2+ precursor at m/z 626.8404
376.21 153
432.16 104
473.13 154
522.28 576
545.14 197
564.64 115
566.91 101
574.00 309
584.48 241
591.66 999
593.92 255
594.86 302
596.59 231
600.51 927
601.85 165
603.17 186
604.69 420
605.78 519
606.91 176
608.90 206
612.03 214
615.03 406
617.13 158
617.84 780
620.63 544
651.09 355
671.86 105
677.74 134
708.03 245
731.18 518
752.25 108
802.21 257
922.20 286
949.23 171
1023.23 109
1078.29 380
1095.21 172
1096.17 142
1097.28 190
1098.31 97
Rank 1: (+229.16)-TTIGEAFER [99%]
Chemical formula: C52[13C]4H90N13[15N]O18 | Monoisotopic mass: 1251.6662 Da | Precursor error: +0.0 ppm | Explained intensity: 28% | Backbone bonds with an ion: 8 of 8 | Protein: E3 ubiquitin-protein ligase TRIM62 (Trim62, Q80V85) | Residues: 176-184 | Taxon: Mus musculus | Observed mass: 1251.666 Da
Labelled peaks: precursor-H2O^2 (617.84); b5 (731.18); b8 (1078.29); y5 (651.09); y8 (922.20); b6 (802.21); y6 (708.03); b3 (545.14); b7 (949.23); b2 (432.16)

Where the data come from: The biological source of the sample is Mus musculus. Peptides were produced with trypsin as the protease. Fragmentation | CID. Fragments were measured at unit resolution, so match them within 0.5 m/z.